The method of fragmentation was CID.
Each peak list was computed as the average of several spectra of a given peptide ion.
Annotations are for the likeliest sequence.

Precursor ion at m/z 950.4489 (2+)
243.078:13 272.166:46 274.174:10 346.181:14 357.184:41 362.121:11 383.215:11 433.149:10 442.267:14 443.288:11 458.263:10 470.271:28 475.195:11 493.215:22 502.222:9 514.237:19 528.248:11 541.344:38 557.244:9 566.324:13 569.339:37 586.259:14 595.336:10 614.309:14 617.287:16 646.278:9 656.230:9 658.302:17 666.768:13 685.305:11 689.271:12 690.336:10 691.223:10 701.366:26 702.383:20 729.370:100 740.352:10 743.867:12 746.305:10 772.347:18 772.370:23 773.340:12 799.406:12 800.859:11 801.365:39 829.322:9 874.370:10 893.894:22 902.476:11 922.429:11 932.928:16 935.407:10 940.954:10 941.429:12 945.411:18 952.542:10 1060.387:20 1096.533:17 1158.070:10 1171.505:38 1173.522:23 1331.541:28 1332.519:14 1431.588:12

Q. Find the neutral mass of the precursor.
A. The expression (m/z − 1.00728) × 2 evaluates to 1898.883 Da.

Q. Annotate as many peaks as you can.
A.
- b(6), 729.370
- y(2), 272.166
- b(3), 357.184
- y(11), 1171.505
- a(5), 541.344
- b(5), 569.339
- y(12), 1331.541
- b(4), 470.271
- a(6), 701.366
- y(16)^2, 893.894
- y(14)^2, 772.347
- y(9), 945.411
- y(6), 658.302
- y(11)^2, 586.259
- p-18^2, 941.429
- y(7), 773.340
- y(15)^2, 800.859
- y(8), 874.370
- y(4), 502.222

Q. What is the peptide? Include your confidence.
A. {"LWGIVC[Carbamidomethyl]PEATDGVDDPR": "high"}

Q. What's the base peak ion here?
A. The annotation at m/z 729.370 is b(6), which stands for the first 6 residues (LWGIVC), charge 1+.

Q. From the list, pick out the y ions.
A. y2, y4, y6, y7, y8, y9, y11, y12, y14, y15 and y16.

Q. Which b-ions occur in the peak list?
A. b3, b4, b5 and b6.